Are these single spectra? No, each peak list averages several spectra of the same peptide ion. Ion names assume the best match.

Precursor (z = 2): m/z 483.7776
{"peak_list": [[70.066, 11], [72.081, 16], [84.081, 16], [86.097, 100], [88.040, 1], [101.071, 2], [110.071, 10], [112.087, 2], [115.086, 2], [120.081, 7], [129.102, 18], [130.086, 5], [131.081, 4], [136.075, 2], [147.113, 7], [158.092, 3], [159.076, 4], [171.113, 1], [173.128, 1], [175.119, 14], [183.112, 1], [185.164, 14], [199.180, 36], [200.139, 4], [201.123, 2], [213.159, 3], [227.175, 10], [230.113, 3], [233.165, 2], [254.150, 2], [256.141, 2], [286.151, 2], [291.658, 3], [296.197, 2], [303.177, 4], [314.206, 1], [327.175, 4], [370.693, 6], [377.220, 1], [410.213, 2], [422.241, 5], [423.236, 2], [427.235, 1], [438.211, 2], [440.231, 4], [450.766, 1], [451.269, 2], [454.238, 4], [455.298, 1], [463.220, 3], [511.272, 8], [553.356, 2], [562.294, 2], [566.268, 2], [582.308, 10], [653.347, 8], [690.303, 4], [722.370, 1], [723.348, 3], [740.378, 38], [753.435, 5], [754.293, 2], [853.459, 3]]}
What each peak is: 175.12 y1+ | 303.18 y2+ | 440.23 y3+ | 511.27 y4+ | 256.14 y4++ | 582.31 y5+ | 291.66 y5++ | 653.35 y6+ | 327.18 y6++ | 740.38 y7+ | 370.69 y7++ | 853.46 y8+ | 427.24 y8++ | 227.18 b2+ | 314.21 b3+ | 158.09 y1-NH3+ | 286.15 y2-NH3+ | 722.37 y7-H2O+ | 723.35 y7-NH3+ | 296.20 b3-H2O+ | 199.18 a2+ | 131.08 int(SA-CO) | 159.08 int(SA) | 173.13 int(LS-CO) | 183.11 int(LS-H2O) | 201.12 int(LS) | 230.11 int(SAA) | 86.10 L/I immonium | 101.07 Q immonium | 110.07 H immonium | 112.09 R-NH3 immonium
Suggested sequence: LLSAAAHQR
Posterior probability: 0.99
Modified residues: none; Monoisotopic mass: 965.5407 Da; Cleavages seen: 8 of 8

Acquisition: The sample material stems from Mus musculus. Which fragmentation method? HCD.